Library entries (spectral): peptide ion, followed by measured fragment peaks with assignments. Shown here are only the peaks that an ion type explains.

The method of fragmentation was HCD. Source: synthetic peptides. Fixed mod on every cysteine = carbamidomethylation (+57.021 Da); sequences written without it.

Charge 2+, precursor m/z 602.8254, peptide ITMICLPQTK
187.144/21 (a2)
215.139/51 (b2)
328.170/38 (b3-H2O)
346.178/31 (b3)
431.268/17 (a4)
459.265/24 (b4)
473.271/54 (y4)
495.757/86 (y8(2+))
546.286/35 (y9(2+))
586.353/25 (y5)
594.313/24 (parent-NH3(2+))
732.379/22 (b6)
746.388/100 (y6)
859.467/51 (y7)
990.506/75 (y8)
1091.550/31 (y9)
Estimated confidence: near certain

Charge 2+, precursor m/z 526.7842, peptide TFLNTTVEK
120.081/1 (imm F)
147.113/4 (y1)
221.128/83 (a2)
249.123/86 (b2)
276.155/4 (y2)
362.207/12 (b3)
375.225/2 (y3)
393.720/1 (y7-H2O(2+))
402.727/7 (y7(2+))
476.261/16 (y8(2+))
517.780/20 (parent-H2O(2+))
577.318/8 (y5)
691.362/33 (y6)
786.435/2 (y7-H2O)
787.422/3 (y7-NH3)
804.446/100 (y7)
951.512/3 (y8)
Estimated confidence: near certain

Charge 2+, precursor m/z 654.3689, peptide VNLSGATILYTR
175.119/3 (y1)
186.124/5 (a2)
197.092/9 (b2-NH3)
200.139/5 (int(NL-CO))
201.123/3 (int(LS))
214.118/100 (b2)
228.134/6 (int(NL))
276.166/9 (y2)
299.208/3 (a3)
327.202/31 (b3)
396.224/5 (b4-H2O)
397.207/6 (b4-NH3)
414.234/13 (b4)
439.229/18 (y3)
525.265/4 (b6-NH3)
538.808/6 (y10-H2O(2+))
542.293/5 (b6)
547.814/11 (y10(2+))
552.314/24 (y4)
595.830/4 (y11-H2O(2+))
604.835/5 (y11(2+))
625.331/3 (b7-H2O)
643.340/3 (b7)
645.364/17 (parent-H2O(2+))
665.398/16 (y5)
738.414/3 (b8-H2O)
766.446/33 (y6)
837.482/14 (y7)
894.504/71 (y8)
963.525/4 (y9-H2O)
981.536/100 (y9)
1094.620/46 (y10)
1208.664/5 (y11)
Estimated confidence: near certain

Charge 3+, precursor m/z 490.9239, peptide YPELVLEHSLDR
136.076/20 (imm Y)
175.118/3 (y1)
227.102/2 (int(PE))
233.128/7 (a2)
237.122/1 (y4-NH3(2+))
261.123/8 (b2)
314.164/6 (y5(2+))
378.686/2 (y6(2+))
390.167/3 (b3)
403.231/1 (y3)
435.227/5 (y7(2+))
436.570/100 (y11(3+))
484.763/7 (y8(2+))
484.921/17 (parent-H2O(3+))
485.255/25 (parent-NH3(3+))
503.249/2 (b4)
534.770/2 (b9(2+))
541.303/10 (y9(2+))
596.819/7 (y10-H2O(2+))
602.321/2 (b5)
605.824/35 (y10(2+))
627.326/3 (y5)
645.345/2 (y11-H2O(2+))
648.826/3 (b11(2+))
654.351/52 (y11(2+))
715.401/2 (b6)
756.364/3 (y6)
844.442/2 (b7)
869.448/3 (y7)
Estimated confidence: near certain